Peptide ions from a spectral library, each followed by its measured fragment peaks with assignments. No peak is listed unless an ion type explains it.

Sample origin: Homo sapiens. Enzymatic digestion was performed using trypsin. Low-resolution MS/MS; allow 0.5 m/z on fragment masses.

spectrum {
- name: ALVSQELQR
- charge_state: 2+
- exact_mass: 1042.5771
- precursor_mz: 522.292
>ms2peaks
- 175.17 | 12 y1
- 185.07 | 19 b2
- 284.11 | 15 b3
- 303.17 | 16 y2
- 371.23 | 8 b4
- 416.33 | 14 y3
- 430.17 | 55 y7^2+
- 513.37 | 100 p-H2O^2+
- 545.30 | 25 y4
- 628.28 | 17 b6
- 673.35 | 33 y5
- 674.41 | 8 y5 M+1
- 760.40 | 91 y6
- 842.48 | 7 y7-NH3
- 859.49 | 49 y7
- 869.44 | 16 b8
}
Assignment confidence: 90%